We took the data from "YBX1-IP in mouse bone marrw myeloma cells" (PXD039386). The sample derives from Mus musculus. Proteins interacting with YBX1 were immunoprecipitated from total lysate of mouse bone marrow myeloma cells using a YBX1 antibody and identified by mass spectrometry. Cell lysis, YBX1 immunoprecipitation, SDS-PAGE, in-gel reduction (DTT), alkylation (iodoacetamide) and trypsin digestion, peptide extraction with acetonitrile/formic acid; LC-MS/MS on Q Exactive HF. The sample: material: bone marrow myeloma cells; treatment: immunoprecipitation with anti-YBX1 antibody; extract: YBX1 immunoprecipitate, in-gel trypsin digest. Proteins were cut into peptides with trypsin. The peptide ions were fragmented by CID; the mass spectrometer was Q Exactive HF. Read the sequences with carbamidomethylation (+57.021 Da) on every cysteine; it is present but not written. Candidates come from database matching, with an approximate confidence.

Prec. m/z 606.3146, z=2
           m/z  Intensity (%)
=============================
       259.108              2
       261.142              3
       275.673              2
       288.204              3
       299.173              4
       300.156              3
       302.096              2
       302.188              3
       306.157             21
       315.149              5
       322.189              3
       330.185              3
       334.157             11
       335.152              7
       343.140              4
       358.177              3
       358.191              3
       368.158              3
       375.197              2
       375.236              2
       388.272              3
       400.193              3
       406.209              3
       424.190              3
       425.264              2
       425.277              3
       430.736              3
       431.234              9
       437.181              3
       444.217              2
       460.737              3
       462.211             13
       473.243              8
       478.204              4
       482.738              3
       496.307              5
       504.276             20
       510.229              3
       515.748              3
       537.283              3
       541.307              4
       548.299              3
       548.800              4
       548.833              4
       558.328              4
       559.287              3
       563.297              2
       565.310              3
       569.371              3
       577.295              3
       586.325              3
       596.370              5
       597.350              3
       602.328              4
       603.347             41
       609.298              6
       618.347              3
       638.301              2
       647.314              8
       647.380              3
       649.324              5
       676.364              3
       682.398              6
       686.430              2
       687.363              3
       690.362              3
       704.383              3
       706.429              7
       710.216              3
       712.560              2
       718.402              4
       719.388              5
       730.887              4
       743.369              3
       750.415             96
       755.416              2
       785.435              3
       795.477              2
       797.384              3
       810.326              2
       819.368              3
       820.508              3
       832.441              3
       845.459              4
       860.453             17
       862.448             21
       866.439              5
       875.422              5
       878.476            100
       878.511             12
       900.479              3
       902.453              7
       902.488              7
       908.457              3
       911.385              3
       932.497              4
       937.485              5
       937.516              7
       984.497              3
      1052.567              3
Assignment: FWQFVETVR
Posterior probability: 99%
Chemical formula: C59H82N14O14; Precursor mass error: +1.0 ppm; Cleavages seen: 5 of 8; Protein: UDP-glucose:glycoprotein glucosyltransferase 1 (Uggt2, E9Q4X2); Organism: Mus musculus; Observed mass: 1210.615 Da
Peak assignments:
mz,ion
375.236,y3 +TVR
504.276,y4 +E
603.347,y5 +V
750.415,y6 +F
878.476,y7 +Q
334.157,b2 +FW
462.211,b3 +Q
586.325,y5-NH3
860.453,y7-H2O
430.736,y7-H2O(2+)
431.234,y7-NH3(2+)
819.368,b6-H2O
306.157,a2